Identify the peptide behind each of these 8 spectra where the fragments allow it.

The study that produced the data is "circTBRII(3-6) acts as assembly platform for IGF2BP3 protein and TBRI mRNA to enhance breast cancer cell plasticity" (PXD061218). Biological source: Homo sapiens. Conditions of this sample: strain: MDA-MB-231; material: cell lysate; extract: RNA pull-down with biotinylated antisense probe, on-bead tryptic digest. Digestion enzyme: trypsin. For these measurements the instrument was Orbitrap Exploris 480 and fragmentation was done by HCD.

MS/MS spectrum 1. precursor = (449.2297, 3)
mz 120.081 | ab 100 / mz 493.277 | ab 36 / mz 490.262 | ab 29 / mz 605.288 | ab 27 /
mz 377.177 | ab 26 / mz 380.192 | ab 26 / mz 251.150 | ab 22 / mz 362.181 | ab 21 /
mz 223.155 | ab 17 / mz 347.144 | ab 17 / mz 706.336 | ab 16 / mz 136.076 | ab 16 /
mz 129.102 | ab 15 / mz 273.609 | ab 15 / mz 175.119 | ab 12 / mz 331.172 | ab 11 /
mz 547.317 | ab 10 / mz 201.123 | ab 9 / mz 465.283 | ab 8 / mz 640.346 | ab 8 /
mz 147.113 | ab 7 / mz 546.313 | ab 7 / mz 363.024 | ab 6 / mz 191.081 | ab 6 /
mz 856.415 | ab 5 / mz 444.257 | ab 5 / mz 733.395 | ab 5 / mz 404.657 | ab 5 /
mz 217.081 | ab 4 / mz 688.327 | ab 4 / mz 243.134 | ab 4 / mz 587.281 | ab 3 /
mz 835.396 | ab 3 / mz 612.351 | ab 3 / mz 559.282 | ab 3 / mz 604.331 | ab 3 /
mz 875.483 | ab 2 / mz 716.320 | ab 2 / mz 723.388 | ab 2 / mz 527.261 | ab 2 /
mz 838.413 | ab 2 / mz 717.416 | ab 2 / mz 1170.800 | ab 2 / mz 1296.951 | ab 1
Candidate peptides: {"HIEIFTDLS[Formyl]SR": "about even", "HIEIFTDLSS[Formyl]R": "about even"}
Fragment matches, taking the likeliest candidate: 120.081 = imm F; 493.277 = b4; 490.262 = y4; 605.288 = y5; 377.177 = y3; 380.192 = b3; 251.150 = b2; 362.181 = b3-H2O; 223.155 = a2; 706.336 = y6; 175.119 = y1; 465.283 = a4; 640.346 = b5; 856.415 = b7; 217.081 = internal TD; 688.327 = y6-H2O; 243.134 = internal IE; 587.281 = y5-H2O; 835.396 = y7-H2O; 612.351 = a5; 723.388 = b6-H2O; 838.413 = b7-H2O

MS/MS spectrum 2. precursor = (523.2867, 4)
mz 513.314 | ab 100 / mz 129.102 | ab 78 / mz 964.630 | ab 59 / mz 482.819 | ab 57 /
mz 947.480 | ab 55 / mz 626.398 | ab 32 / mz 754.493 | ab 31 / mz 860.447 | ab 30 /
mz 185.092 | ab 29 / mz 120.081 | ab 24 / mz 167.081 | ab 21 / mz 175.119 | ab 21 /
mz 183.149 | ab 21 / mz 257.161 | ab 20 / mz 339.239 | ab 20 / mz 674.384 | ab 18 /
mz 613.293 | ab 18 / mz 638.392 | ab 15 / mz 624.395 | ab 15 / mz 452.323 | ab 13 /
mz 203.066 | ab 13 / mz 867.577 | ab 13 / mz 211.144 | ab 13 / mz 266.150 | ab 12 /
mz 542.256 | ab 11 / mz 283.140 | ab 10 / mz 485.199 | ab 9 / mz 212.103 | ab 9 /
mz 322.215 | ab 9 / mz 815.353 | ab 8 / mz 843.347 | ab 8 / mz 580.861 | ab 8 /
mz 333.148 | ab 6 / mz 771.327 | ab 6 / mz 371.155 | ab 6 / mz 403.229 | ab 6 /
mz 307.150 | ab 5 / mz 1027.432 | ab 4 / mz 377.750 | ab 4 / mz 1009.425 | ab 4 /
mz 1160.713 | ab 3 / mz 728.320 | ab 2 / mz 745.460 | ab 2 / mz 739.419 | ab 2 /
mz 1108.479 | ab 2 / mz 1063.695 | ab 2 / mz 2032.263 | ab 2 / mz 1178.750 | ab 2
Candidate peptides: {"SDKPNAS[Formyl]DPSVPLKIPLQR": "more likely than not", "SDKPNASDPS[Formyl]VPLKIPLQR": "less likely"}
Fragment matches, taking the likeliest candidate: 513.314 = y4; 964.630 = y8; 482.819 = y8 2+; 626.398 = y5; 754.493 = y6; 185.092 = internal PS; 167.081 = internal PS-H2O; 175.119 = y1; 183.149 = internal PL-CO; 257.161 = y4 2+; 339.239 = internal PLK; 613.293 = b6; 624.395 = y11 2+; 452.323 = internal PLKI; 203.066 = b2; 867.577 = y7; 211.144 = internal PL; 542.256 = b5; 283.140 = internal PNA; 212.103 = internal PN; 322.215 = y8 3+; 815.353 = a8; 843.347 = b8; 307.150 = b6 2+; 1027.432 = b10; 377.750 = y6 2+; 1009.425 = b10-H2O; 728.320 = b7; 739.419 = y13 2+; 1063.695 = y9

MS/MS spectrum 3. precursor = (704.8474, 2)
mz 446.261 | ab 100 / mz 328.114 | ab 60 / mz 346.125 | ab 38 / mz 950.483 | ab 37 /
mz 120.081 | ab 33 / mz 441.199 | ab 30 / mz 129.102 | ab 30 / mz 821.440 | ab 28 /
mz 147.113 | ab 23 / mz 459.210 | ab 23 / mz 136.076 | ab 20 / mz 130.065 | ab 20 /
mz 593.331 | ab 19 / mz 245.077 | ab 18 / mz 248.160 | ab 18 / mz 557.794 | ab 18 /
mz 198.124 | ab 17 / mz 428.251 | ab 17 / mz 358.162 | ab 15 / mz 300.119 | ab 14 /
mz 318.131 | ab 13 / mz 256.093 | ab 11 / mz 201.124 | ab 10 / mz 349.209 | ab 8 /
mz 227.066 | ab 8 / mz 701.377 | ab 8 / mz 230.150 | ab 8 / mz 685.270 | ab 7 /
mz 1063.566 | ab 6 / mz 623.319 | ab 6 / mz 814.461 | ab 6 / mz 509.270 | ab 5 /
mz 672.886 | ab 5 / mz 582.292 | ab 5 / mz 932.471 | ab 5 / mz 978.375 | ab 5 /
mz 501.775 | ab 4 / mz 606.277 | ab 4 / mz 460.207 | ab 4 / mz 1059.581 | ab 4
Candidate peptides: {"[Formyl]-TDTLEDLFPTTK": "highly likely", "T[Formyl]DTLEDLFPTTK": "less likely"}
Monoisotopic mass: 1407.6769 Da | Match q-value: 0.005
Fragment matches, taking the likeliest candidate: 446.261 = y4; 328.114 = b3-H2O; 346.125 = b3; 950.483 = y8; 120.081 = imm F; 441.199 = b4-H2O; 129.102 = y1-H2O; 821.440 = y7; 147.113 = y1; 459.210 = b4; 593.331 = y5; 245.077 = b2; 248.160 = y2; 428.251 = y4-H2O; 358.162 = internal LED; 318.131 = a3; 349.209 = y3; 227.066 = b2-H2O; 230.150 = y2-H2O; 685.270 = b6-H2O; 1063.566 = y9; 932.471 = y8-H2O

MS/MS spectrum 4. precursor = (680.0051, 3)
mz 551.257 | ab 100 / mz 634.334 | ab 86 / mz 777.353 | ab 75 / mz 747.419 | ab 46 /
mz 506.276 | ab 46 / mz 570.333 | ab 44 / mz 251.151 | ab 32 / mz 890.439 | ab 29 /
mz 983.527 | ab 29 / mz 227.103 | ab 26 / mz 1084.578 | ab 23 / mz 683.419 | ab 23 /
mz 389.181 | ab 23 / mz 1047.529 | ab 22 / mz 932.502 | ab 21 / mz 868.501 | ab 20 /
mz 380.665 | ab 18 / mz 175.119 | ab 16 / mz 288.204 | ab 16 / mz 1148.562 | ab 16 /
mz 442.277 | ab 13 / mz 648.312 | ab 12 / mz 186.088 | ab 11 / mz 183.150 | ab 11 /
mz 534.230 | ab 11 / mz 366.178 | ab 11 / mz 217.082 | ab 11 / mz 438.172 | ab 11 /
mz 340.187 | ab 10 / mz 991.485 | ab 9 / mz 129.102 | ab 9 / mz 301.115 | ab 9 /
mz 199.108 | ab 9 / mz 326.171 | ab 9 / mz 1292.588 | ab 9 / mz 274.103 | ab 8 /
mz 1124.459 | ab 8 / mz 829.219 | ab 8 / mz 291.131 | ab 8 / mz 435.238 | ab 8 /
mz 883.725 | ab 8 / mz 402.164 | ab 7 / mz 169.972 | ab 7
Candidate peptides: {"IHN[Deamidated]ANPELTDGQIQAM[Oxidation]LR": "highly likely", "IHNAN[Deamidated]PELTDGQIQAM[Oxidation]LR": "less likely"}
Monoisotopic mass: 2036.9949 Da | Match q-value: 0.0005
Fragment matches, taking the likeliest candidate: 551.257 = b5; 634.334 = y5; 777.353 = b7; 747.419 = y6; 506.276 = y4; 570.333 = y5-CH4SO; 251.151 = b2; 890.439 = b8; 983.527 = y9-CH4SO; 227.103 = internal PE; 1084.578 = y10-CH4SO; 683.419 = y6-CH4SO; 389.181 = b7 2+; 1047.529 = y9; 932.502 = y8; 868.501 = y8-CH4SO; 380.665 = b7-NH3 2+; 175.119 = y1; 288.204 = y2; 442.277 = y4-CH4SO; 648.312 = b6; 186.088 = internal AN; 534.230 = b5-NH3; 366.178 = b3; 217.082 = internal TD; 438.172 = internal HN[Deamidated]AN; 340.187 = internal PEL; 991.485 = b9; 301.115 = internal N[Deamidated]AN; 199.108 = internal PE-CO; 274.103 = internal TDG; 435.238 = y3; 402.164 = internal TDGQ

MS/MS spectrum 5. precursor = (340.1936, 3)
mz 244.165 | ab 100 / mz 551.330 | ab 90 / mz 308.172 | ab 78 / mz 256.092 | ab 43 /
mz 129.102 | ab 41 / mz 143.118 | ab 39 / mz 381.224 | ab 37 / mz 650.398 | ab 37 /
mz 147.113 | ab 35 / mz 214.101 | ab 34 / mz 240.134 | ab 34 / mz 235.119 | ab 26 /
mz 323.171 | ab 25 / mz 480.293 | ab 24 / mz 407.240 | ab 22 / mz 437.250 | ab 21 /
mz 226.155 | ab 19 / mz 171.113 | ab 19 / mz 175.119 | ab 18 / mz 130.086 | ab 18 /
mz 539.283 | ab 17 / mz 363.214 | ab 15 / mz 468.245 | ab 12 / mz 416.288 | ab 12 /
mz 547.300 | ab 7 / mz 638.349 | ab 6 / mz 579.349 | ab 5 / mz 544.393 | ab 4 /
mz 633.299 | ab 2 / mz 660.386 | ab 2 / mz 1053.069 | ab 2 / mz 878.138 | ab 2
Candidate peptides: {"T[Dehydrated]DGLVAVHPK": "about even", "TD[Dehydrated]GLVAVHPK": "about even"}
Fragment matches, taking the likeliest candidate: 244.165 = y2; 551.330 = y5; 308.172 = internal AVH; 256.092 = b3; 129.102 = y1-H2O; 143.118 = internal GL-CO; 381.224 = y3; 650.398 = y6; 147.113 = y1; 235.119 = internal HP; 480.293 = y4; 407.240 = internal VAVH; 226.155 = y2-H2O; 171.113 = internal GL; 130.086 = y1-NH3; 539.283 = b6; 363.214 = y3-H2O; 468.245 = b5; 638.349 = b7

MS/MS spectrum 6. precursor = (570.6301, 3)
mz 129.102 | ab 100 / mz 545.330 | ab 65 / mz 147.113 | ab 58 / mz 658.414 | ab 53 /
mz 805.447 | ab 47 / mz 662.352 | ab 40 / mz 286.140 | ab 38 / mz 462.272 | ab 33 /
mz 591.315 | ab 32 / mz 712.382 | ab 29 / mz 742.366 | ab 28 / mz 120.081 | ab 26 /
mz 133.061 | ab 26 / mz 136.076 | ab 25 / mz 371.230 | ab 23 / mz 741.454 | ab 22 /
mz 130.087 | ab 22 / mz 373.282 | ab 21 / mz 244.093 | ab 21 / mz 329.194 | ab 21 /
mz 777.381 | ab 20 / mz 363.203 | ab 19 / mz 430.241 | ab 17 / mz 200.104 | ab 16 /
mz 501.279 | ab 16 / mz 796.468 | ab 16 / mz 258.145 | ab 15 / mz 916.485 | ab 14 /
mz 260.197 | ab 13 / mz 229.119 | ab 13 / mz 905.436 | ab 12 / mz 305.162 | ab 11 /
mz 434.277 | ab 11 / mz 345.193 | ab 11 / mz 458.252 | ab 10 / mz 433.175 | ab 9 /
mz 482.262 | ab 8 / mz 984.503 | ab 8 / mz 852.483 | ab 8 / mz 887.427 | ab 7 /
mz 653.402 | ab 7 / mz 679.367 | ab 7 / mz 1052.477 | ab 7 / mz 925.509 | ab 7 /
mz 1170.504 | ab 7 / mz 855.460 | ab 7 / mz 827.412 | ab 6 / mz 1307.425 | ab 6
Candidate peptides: {"KAYVEAN[Deamidated]QM[Oxidation]LGDLIK": "almost certain"}
Monoisotopic mass: 1708.8706 Da | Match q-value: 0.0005
Fragment matches: 129.102 = y1-H2O; 545.330 = y5; 147.113 = y1; 658.414 = y6; 805.447 = y7; 662.352 = b6; 286.140 = internal LGD; 462.272 = b4; 591.315 = b5; 136.076 = imm Y; 741.454 = y7-CH4SO; 130.087 = y1-NH3; 373.282 = y3; 244.093 = internal N[Deamidated]Q; 777.381 = b7; 363.203 = b3; 916.485 = y8-NH3; 260.197 = y2; 229.119 = internal VE; 905.436 = b8; 434.277 = a4; 345.193 = b3-H2O; 458.252 = y8-H2O 2+; 433.175 = internal M[Oxidation]LGD; 887.427 = b8-H2O; 1052.477 = b9

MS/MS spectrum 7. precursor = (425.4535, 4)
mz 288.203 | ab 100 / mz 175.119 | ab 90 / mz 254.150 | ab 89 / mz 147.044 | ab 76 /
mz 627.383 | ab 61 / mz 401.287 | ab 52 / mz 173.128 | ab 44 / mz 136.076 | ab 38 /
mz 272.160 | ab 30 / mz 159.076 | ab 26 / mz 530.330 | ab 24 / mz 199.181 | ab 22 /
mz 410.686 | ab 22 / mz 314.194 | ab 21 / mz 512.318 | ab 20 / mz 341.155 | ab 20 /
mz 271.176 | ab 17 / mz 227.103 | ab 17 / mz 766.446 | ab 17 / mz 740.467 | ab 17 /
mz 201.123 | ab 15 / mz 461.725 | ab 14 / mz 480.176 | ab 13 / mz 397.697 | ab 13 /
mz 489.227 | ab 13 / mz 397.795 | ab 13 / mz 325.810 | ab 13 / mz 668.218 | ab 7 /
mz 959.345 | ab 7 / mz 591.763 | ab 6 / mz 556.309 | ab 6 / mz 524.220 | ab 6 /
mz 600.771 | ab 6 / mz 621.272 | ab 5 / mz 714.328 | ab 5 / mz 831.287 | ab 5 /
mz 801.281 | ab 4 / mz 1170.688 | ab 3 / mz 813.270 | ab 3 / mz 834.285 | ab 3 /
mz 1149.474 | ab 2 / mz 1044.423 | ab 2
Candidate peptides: {"ASLLDDYQLPEILR, carrying an iron(III) ion in place of three protons (+52.911 Da) at an undetermined site": "highly likely"}
Fragment matches: 288.203 = y2; 175.119 = y1; 254.150 = b3-H2O; 627.383 = y5; 401.287 = y3; 173.128 = internal SL-CO; 136.076 = imm Y; 272.160 = b3; 159.076 = b2; 530.330 = y4; 314.194 = y5 2+; 512.318 = y4-H2O; 271.176 = y2-NH3; 227.103 = internal PE; 740.467 = y6; 201.123 = internal SL; 714.328 = y11 2+; 813.270 = b7-H2O

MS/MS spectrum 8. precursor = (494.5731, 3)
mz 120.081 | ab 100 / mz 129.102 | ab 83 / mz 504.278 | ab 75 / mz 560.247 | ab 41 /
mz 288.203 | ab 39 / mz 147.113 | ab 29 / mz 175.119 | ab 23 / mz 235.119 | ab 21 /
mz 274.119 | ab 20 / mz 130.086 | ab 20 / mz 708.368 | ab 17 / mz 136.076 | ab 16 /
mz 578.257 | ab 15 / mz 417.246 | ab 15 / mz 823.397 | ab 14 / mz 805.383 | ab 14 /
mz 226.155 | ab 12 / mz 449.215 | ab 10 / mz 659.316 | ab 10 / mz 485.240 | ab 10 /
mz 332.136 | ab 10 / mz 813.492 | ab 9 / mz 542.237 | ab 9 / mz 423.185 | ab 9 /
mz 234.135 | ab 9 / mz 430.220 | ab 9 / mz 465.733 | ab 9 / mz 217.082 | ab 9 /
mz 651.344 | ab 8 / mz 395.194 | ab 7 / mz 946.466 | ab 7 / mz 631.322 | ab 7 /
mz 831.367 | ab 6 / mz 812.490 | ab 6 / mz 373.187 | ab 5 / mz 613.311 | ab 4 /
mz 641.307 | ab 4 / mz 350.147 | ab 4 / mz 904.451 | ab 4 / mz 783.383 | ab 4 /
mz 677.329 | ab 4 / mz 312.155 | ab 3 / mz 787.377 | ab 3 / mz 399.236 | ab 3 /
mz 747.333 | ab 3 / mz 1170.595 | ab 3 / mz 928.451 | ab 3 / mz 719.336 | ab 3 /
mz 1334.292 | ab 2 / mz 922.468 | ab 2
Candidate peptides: {"HPDVE[Dehydrated]VDGFSELR": "more likely than not", "HPDVEVD[Dehydrated]GFSELR": "less likely"}
Fragment matches, taking the likeliest candidate: 120.081 = imm F; 504.278 = y4; 560.247 = b5; 288.203 = y2; 175.119 = y1; 235.119 = b2; 708.368 = y6; 417.246 = y3; 823.397 = y7; 805.383 = y7-H2O; 449.215 = b4; 659.316 = b6; 332.136 = b3-H2O; 542.237 = b5-H2O; 423.185 = internal PDVE[Dehydrated]; 217.082 = internal SE; 651.344 = y5; 631.322 = a6; 831.367 = b8; 641.307 = b6-H2O; 350.147 = b3; 904.451 = y8-H2O; 312.155 = internal PDV; 399.236 = y3-H2O; 922.468 = y8